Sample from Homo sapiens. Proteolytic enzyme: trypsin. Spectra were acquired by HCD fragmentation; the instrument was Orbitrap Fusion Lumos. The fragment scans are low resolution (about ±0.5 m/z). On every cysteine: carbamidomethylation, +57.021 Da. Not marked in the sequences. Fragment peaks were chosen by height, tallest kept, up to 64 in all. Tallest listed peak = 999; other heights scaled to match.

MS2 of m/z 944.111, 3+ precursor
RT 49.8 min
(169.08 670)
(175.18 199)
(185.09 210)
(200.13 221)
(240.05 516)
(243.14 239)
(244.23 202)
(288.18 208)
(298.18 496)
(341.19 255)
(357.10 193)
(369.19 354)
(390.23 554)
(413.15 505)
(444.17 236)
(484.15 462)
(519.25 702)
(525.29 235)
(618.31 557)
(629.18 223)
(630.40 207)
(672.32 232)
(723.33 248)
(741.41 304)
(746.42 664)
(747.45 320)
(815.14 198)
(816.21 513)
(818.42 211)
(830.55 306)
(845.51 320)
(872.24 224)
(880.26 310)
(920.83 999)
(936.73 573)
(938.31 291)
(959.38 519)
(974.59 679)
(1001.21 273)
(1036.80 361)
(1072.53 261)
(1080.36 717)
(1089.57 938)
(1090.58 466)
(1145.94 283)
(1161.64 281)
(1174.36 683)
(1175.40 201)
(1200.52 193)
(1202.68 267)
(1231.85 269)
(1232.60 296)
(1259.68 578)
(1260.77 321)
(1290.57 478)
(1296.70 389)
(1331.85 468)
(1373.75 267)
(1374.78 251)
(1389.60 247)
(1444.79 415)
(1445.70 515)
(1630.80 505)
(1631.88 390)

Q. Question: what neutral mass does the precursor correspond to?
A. (m/z − 1.00728) × 3 = 2829.311 Da.

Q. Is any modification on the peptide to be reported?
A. None to report.

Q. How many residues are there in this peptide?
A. Peptide length = 27 residues.

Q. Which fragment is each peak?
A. {"y1+ +R": 175.18, "y3+ +SQ": 390.23, "y4+ +E": 519.25, "y5+ +V": 618.31, "y6+ +K": 746.42, "y7+ +V": 845.51, "y8+ +E": 974.59, "y9+ +D": 1089.57, "y10+ +L": 1202.68, "y11+ +G": 1259.68, "y12+ +N": 1373.75, "y13+ +A": 1444.79, "y13++": 723.33, "y14+++ +E": 525.29, "y15+ +G": 1630.80, "y15++": 816.21, "y16++ +Q": 880.26, "y17++ +L": 936.73, "y18++ +E": 1001.21, "y19++ +A": 1036.80, "y20++ +S": 1080.36, "y21++ +M": 1145.94, "y22++ +G": 1174.36, "y23++ +D": 1231.85, "y25++ +AE": 1331.85, "y26+++ +P": 920.83, "b2+ +AP": 169.08, "b3+ +A": 240.05, "b4+ +E": 369.19, "b4++": 185.09, "b5+ +D": 484.15, "b7+ +GM": 672.32, "b10+ +SAE": 959.38, "b12+ +LQ": 1200.52, "b13++ +G": 629.18, "b17++": 815.14, "a4+": 341.19, "b11+ or y9-NH3+": 1072.53, "precursor-H2O+++": 938.31, "y6+ isotope": 747.45, "y9+ isotope": 1090.58, "y11+ isotope": 1260.77, "y12+ isotope": 1374.78, "y15+ isotope": 1631.88}

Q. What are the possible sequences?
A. {"APAEDGMSAELQGEANGLDEVKVESQR": "very high"}

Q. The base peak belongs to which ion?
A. The signal at m/z 920.83 corresponds to y26+++, namely the last 26 residues (PAEDGMSAELQGEANGLDEVKVESQR), charge 3+.

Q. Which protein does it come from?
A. Smoothelin-like protein 1 (SMTNL1, A8MU46), residues 56 to 82.

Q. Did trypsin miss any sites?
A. The sequence shows 1: after K22.

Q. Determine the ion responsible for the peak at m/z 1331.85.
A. m/z: 1331.85 | Ion: y25++ | Description: the last 25 residues (AEDGMSAELQGEANGLDEVKVESQR), charge 2+